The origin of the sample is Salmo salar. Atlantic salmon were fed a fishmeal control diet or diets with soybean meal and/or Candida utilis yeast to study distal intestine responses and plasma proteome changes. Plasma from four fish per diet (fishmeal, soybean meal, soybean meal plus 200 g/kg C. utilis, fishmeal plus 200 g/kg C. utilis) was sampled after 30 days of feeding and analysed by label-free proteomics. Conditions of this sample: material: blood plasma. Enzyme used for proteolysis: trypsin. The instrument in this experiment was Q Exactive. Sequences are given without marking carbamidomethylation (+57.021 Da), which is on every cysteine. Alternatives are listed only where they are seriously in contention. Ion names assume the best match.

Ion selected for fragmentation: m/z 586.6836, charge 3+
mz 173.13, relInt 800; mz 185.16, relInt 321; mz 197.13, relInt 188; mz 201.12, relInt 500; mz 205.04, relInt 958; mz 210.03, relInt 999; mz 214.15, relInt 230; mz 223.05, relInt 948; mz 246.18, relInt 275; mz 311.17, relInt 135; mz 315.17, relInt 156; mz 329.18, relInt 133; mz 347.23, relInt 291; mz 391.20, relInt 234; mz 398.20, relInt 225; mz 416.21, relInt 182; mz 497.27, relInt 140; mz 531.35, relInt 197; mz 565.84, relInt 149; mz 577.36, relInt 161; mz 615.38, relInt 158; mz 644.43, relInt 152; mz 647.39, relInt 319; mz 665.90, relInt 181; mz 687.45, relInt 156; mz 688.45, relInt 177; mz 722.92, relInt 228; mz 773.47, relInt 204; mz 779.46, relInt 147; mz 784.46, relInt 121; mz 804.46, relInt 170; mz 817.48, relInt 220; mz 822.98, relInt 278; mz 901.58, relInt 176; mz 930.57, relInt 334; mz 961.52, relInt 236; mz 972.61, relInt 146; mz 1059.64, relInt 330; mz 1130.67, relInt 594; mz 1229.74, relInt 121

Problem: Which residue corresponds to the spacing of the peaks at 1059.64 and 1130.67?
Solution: Measured gap 71.03 versus residue mass 71.04: a match to alanine (A).

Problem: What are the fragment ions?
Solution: 246.18: y2+ | 347.23: y3+ | 531.35: y5+ | 644.43: y6+ | 773.47: y7+ | 901.58: y8+ | 972.61: y9+ | 1059.64: y10+ | 1130.67: y11+ | 565.84: y11++ | 1229.74: y12+ | 615.38: y12++ | 665.90: y13++ | 722.92: y14++ | 779.46: y15++ | 822.98: y16++ | 201.12: b2+ | 173.13: a2+ | 311.17: int(LNT-H2O) | 315.17: int(SLN) | 329.18: int(LNT) | 416.21: int(SLNT)

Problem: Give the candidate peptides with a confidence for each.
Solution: ISLNTVASAKELAITVK - 99%

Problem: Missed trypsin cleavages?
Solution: No cut occurred after K10, so the count is 1.

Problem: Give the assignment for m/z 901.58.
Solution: The peak at m/z 901.58 is the ion y8+, which here means the last 8 residues (KELAITVK), charge 1+.

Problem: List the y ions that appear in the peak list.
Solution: y2, y3, y5, y6, y7, y8, y9, y10, y11, y12, y13, y14, y15 and y16.